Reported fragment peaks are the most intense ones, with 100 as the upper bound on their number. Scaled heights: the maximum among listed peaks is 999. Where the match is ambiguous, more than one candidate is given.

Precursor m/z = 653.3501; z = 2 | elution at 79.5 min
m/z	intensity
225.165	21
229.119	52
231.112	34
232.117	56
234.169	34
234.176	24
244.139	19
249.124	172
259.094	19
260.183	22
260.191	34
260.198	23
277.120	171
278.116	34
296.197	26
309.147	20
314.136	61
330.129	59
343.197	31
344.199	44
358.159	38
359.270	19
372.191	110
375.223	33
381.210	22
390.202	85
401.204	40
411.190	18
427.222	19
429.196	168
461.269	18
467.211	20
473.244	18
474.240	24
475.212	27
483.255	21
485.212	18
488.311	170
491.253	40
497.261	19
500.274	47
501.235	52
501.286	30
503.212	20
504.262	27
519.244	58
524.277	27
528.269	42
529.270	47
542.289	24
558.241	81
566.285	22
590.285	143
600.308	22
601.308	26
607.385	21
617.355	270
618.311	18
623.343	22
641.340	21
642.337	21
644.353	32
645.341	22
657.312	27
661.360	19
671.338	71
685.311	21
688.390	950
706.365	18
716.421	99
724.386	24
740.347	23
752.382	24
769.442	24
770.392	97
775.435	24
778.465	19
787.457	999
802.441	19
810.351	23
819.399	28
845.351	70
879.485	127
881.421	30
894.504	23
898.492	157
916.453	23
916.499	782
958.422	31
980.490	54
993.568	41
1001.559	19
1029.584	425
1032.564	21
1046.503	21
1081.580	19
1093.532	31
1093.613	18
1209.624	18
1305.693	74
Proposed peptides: {"EFLEVAEEVLK": "99%"}
Modifications: none | Elemental formula: C60H96N12O20 | Monoisotopic mass: 1304.6864 Da | Bond coverage: 8 of 10 | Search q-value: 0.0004 | Neutral mass: 1304.686 Da | Stretches of unproven order: E1-F2, L10-K11
Annotation: {"260.198": "y2", "359.270": "y3", "488.311": "y4", "617.355": "y5", "688.390": "y6", "787.457": "y7", "916.499": "y8", "1029.584": "y9", "277.120": "b2", "390.202": "b3", "519.244": "b4", "618.311": "b5", "1046.503": "b9", "769.442": "y7-18", "898.492": "y8-18", "372.191": "b3-18", "501.235": "b4-18", "600.308": "b5-18", "671.338": "b6-18", "249.124": "a2", "491.253": "a4", "644.353": "prec-18^2", "1305.693": "prec", "229.119": "internal-EV", "259.094": "internal-EE", "330.129": "internal-AEE", "358.159": "internal-EEV", "429.196": "internal-EVAE"}

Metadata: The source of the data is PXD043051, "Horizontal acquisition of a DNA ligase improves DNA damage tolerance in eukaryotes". Taxon: Adineta vaga. Recorded for this sample: material: whole animal soluble protein extract. Proteolysis was carried out with trypsin. Instrument | timsTOF Pro.